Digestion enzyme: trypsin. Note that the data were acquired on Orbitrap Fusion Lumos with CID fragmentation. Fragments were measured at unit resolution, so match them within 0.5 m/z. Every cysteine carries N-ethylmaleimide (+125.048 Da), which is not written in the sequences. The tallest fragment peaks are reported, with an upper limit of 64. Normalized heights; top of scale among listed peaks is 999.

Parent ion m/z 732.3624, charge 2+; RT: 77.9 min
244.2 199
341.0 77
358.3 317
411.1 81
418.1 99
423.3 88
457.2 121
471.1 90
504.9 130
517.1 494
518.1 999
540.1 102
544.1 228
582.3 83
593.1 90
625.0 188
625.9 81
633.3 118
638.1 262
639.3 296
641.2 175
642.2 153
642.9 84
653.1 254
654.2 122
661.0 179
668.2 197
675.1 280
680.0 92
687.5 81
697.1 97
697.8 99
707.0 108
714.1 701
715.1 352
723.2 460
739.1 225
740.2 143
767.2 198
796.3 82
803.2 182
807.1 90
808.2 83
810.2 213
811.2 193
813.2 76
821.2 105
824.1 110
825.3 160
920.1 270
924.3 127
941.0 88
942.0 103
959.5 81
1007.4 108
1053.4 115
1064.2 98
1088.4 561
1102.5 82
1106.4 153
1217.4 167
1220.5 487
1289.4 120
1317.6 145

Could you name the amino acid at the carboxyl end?
Lysine [K].

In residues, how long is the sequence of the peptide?
A total of 13 residues.

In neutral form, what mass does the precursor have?
Neutral mass: 1462.710 Da; formula: (m/z − 1.00728) × 2.

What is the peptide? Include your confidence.
  DVFEAVQMSVNPK | 99%

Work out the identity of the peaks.
1088.4: b10-H2O
1220.5: b11
723.2: precursor-H2O++
358.3: y3
675.1: y6
920.1: b8
544.1: y5 or b5-H2O
244.2: y2
803.2: y7
661.0: b6
1106.4: b10
1317.6: b12
457.2: y4
1007.4: b9
1102.5: y10
341.0: y3-NH3

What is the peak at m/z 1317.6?
Peak m/z 1317.6 -> b12: the first 12 residues (DVFEAVQMSVNP), charge 1+.

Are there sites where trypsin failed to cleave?
None were missed.